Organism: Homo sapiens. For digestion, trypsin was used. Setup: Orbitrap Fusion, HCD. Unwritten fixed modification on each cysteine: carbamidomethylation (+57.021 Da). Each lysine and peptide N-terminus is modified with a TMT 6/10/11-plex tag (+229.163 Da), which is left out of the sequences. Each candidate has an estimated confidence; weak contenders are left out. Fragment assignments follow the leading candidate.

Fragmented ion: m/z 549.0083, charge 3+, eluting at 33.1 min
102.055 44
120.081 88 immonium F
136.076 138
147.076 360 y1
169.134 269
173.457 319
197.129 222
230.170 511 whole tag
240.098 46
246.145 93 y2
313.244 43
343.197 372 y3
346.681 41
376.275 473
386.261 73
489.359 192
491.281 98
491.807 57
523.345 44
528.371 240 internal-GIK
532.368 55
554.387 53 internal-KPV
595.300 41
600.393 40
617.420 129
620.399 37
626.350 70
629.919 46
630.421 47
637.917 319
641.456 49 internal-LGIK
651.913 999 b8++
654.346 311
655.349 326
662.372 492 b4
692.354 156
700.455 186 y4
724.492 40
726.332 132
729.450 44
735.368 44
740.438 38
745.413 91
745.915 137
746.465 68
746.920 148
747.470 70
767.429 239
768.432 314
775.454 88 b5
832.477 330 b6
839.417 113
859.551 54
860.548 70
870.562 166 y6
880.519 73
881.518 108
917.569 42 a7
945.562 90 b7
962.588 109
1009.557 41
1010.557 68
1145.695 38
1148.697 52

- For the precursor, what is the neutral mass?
  Take the m/z, subtract 1.00728, multiply what remains by 3, and you get 1644.003 Da.

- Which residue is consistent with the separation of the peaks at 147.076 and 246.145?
  The step is 99.069; valine (V) has residue mass 99.068 and matches it.

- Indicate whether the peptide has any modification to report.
  Nope.

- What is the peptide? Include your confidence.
  GFDILGIKPVQ
Confidence: 99%
Next best: nothing close

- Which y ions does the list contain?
  y1, y2, y3, y4 and y6.